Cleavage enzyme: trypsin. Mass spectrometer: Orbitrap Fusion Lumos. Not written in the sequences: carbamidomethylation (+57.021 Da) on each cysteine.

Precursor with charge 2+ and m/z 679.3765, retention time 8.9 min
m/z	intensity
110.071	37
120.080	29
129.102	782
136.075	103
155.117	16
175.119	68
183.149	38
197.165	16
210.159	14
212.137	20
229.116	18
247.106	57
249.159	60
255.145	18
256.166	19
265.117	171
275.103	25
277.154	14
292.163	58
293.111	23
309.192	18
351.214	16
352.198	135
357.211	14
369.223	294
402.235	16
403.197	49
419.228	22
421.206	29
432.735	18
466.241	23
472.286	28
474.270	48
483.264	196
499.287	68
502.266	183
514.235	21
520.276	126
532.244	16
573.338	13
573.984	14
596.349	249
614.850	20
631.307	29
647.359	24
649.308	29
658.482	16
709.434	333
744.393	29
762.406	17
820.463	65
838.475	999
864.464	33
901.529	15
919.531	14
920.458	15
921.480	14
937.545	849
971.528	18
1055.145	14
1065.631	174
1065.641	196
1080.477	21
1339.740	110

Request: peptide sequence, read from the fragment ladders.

Precursor (2+) at m/z 679.3765: neutral mass 1356.738 Da.

Starting from water plus a proton (19.018), the y series reads from the C-terminus:
y1 175.119: +156.101 = R
y3 369.223: +194.104 = a mass that would fit P + P
y4 483.264: +114.041 = N
y5 596.349: +113.085 = L/I
y6 709.434: +113.085 = L/I
y7 838.475: +129.041 = E
y8 937.545: +99.070 = V
y9 1065.641: +128.096 = K
Subtracting the last y ion from MH+: 292.10 = possibly E + Y (order not shown)

b series, N-terminal end first, starting from the mass of a proton (1.007):
b2 293.111: +292.104 = possibly E + Y (order not shown)
b3 421.206: +128.095 = K
b4 520.276: +99.070 = V
b6 762.406: +242.130 = possibly E + L/I, or K + N (order not shown)

What the steps support is {292.104}KVELLN{194.104}R; they leave the rest open. L = Leu or Ile.

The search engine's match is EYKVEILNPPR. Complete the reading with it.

- EY: calculated 292.106, observed 292.104
- PP: calculated 194.106, observed 194.104
The whole peptide comes to 1356.740 Da, against 1356.738 measured.

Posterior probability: 99%
Labelled peaks: 838.475 (y7); 937.545 (y8); 709.434 (y6); 369.223 (y3); 596.349 (y5); 483.264 (y4); 1065.641 (y9); 502.266 (b4-H2O); 265.117 (a2); 352.198 (y3-NH3); 520.276 (b4); 136.075 (Imm-Y); 175.119 (y1); 820.463 (y7-H2O); 292.163 (YK internal); 403.197 (b3-H2O); 631.307 (b5-H2O); 421.206 (b3); 744.393 (b6-H2O); 275.103 (b2-H2O); 293.111 (b2); 466.241 (y4-NH3); 614.850 (y10²⁺); 971.528 (b8-H2O); 255.145 (y2-NH3); 229.116 (VE internal); 762.406 (b6); 351.214 (y3-H2O); 357.211 (KVE internal); 919.531 (y8-H2O)